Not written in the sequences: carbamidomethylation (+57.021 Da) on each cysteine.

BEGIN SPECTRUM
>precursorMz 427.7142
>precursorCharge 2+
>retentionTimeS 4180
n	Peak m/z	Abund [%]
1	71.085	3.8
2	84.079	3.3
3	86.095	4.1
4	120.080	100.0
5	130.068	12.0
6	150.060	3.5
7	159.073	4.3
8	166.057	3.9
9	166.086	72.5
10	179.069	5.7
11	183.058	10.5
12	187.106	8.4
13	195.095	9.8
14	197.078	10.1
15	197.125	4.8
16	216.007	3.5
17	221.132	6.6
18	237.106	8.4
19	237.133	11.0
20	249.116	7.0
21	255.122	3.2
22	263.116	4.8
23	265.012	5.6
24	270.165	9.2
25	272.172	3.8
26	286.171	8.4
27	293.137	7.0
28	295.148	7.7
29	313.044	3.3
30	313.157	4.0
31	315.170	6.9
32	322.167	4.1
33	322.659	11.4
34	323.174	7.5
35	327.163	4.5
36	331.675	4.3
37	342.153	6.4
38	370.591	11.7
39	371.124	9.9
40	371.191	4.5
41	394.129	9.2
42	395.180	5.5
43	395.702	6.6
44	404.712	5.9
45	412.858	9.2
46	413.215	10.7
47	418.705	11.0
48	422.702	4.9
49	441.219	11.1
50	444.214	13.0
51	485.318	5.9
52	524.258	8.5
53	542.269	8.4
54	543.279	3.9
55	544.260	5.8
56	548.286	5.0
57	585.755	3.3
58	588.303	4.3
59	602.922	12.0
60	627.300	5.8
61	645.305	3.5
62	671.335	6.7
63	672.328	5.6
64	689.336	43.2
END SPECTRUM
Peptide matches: {"FGHVTFF": "80%", "anything else": "20%"}
Precursor neutral mass: 853.414 Da
Fragment assignments: 120.080 [Imm-F]; 166.086 [y1]; 237.133 [internal HV]; 313.157 [y2]; 342.153 [b3]; 418.705 [precursor-H2O 2+]; 441.219 [b4]; 524.258 [b5-H2O]; 542.269 [b5]; 671.335 [b6-H2O]; 689.336 [b6]

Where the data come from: Source organism: Morus alba. Sample conditions: material: suspension culture cells; extract: total protein, phenol extraction, tryptic digest. enzyme=trypsin. Instrument and fragmentation method: 6550 iFunnel Q-TOF LC/MS, CID.